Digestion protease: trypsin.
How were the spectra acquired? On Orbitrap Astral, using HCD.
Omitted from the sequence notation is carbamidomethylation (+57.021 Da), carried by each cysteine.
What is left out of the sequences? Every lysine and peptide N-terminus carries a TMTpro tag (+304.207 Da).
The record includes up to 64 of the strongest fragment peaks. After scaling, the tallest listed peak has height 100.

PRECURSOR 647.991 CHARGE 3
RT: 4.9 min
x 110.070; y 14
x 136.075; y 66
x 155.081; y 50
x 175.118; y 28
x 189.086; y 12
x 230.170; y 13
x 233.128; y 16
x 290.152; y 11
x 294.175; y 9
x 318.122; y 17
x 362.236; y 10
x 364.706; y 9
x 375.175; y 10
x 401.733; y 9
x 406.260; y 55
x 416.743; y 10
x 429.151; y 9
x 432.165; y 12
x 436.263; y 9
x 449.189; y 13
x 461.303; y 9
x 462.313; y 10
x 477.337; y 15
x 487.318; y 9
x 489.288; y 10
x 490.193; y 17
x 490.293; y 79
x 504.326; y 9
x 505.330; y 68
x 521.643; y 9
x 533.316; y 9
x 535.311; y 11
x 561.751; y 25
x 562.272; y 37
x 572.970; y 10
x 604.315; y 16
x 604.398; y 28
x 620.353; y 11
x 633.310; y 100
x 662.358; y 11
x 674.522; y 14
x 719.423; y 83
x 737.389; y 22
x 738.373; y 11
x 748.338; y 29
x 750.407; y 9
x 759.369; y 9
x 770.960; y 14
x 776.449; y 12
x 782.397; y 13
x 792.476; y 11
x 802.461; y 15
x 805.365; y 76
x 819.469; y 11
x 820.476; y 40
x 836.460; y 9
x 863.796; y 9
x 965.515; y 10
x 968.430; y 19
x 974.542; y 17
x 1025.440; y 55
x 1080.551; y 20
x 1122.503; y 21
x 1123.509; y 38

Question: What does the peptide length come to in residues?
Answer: 15 amino acid residues.

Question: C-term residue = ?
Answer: R, arginine.

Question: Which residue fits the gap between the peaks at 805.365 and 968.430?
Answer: The step is 163.065; tyrosine (Y) has residue mass 163.063 and matches it.

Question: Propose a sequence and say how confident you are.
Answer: TVVDTPGYGDAINCR (0.99)

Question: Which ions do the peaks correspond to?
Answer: 136.075 immonium Y; 155.081 int(PG); 175.118 y1; 318.122 y2-NH3; 406.260 b1; 432.165 y3-NH3; 449.189 y3; 477.337 a2; 487.318 b2-H2O; 490.193 int(PGYGD); 505.330 b2; 561.751 y10++; 562.272 y4; 604.398 b3; 633.310 y5; 719.423 b4; 748.338 y6; 792.476 a5; 802.461 b5-H2O; 805.365 y7; 820.476 b5; 968.430 y8; 974.542 b7; 1025.440 y9; 1122.503 y10

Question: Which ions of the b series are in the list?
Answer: b1, b2, b3, b4, b5 and b7.

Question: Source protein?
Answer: Septin-2 (SEPTIN2, Q15019), residues 98 to 112.

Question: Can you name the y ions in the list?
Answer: y1, y3, y4, y5, y6, y7, y8, y9 and y10.